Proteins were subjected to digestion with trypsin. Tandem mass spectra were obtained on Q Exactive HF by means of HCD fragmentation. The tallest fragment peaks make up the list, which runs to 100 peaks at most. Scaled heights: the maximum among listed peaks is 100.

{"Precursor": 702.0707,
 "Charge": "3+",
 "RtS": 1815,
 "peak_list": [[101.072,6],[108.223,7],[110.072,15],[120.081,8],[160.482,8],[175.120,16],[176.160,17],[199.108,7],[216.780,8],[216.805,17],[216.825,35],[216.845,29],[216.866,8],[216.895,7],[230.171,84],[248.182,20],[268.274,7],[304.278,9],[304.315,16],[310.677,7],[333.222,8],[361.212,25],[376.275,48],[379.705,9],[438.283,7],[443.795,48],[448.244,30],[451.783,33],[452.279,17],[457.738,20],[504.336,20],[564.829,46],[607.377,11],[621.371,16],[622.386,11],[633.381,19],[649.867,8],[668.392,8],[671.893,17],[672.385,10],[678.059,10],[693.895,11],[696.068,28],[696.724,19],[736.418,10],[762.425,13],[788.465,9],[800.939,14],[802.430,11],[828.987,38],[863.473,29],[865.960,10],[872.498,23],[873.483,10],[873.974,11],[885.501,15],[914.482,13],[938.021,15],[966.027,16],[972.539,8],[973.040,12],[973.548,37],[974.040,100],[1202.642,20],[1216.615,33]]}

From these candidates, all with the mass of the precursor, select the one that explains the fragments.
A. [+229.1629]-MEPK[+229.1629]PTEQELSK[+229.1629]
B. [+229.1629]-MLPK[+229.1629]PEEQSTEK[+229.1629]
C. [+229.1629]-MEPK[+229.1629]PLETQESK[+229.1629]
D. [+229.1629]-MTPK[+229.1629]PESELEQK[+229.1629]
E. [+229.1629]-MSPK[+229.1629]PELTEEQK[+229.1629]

E
Totals of matched b and y ions: 3 for A, 3 for B, 3 for C, 7 for D and 16 for E.

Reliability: 99%
Assignments: 101.072 is imm(Q), 230.171 is intact tag, 333.222 is a1, 361.212 is b1, 376.275 is y1, 448.244 is b2, 451.783 is b4 2+, 504.336 is y2, 564.829 is b6 2+, 621.371 is b7 2+, 633.381 is y3, 671.893 is b8 2+, 696.068 is precursor-H2O 3+, 736.418 is b9 2+, 762.425 is y4, 800.939 is b10 2+, 828.987 is y10 2+, 863.473 is y5, 872.498 is y11 2+, 1202.642 is y8